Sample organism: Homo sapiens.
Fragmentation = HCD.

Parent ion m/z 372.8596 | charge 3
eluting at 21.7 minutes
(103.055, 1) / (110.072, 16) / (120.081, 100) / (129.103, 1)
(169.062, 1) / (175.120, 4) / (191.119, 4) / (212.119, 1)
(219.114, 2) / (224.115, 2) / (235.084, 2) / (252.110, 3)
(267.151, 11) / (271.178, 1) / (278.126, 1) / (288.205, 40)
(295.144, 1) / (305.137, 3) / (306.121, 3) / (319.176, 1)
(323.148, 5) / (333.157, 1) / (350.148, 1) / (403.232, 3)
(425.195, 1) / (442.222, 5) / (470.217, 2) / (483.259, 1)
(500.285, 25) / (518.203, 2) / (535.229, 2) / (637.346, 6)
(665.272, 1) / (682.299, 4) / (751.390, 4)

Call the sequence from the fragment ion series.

The neutral mass is 1115.557 Da for the 3+ precursor at m/z 372.8596.

The y ladder begins at 19.018 (water plus a proton) and is read from the C-terminus:
y1 175.120: +156.102 = R
y2 288.205: +113.085 = L/I
y3 403.232: +115.027 = D
y4 500.285: +97.053 = P
y5 637.346: +137.061 = H
y6 751.390: +114.044 = N
Going from the last y ion to the whole peptide (MH+): 365.17 = residues left unassigned

Putting the steps together: [gap 365.17]NHPDLR. This is not a full sequence. Read L as L or I.

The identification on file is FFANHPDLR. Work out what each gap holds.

- FFA: calculated 365.174, observed 365.17
Its calculated mass is 1115.551 Da, and the precursor gives 1115.557.

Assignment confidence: 99%
Fragment annotation:
175.120 y1
288.205 y2
403.232 y3
500.285 y4
637.346 y5
319.176 y5(2+)
751.390 y6
295.144 b2
271.178 y2-NH3
483.259 y4-NH3
267.151 a2
191.119 int. FA-CO
219.114 int. FA
224.115 int. NH-CO
252.110 int. NH
323.148 int. ANH
333.157 int. FAN
350.148 int. HPD
470.217 int. FANH
110.072 immonium H
120.081 immonium F